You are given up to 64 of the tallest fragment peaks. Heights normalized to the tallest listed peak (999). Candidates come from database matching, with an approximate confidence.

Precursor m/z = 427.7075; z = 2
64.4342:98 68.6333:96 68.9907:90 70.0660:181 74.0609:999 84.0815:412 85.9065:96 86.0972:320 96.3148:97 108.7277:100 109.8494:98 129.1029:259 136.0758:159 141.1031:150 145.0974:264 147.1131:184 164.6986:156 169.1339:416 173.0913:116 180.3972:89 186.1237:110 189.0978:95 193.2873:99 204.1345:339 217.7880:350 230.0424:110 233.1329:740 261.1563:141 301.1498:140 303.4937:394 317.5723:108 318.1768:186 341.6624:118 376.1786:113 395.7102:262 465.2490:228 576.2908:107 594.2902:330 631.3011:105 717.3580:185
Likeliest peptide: M(+15.99)IEFNGK
Posterior probability: 99%
Mods: oxidation on M1
Cleavages seen: 5 of 6
Protein match: Phospholipase A2 activating protein homolog (Plap, Q9GUB1)
Stretches of unproven order: M1-I2
Peak labels: 84.0815 = immonium K-NH3, 86.0972 = immonium L/I, 129.1029 = y(1)-H2O, 147.1131 = y(1), 186.1237 = y(2)-H2O, 204.1345 = y(2), 233.1329 = a(2), 301.1498 = y(3)-NH3, 318.1768 = y(3), 395.7102 = prec-CH4SO++, 465.2490 = y(4), 594.2902 = y(5)

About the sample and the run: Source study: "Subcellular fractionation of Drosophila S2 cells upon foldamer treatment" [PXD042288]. The sample under study is from Drosophila melanogaster. Sample conditions: material: cultured cells; medium: Schneider's Drosophila medium; time: 48 h. Proteins were proteolysed with trypsin. Instrument: Q Exactive HF (fragmentation by HCD).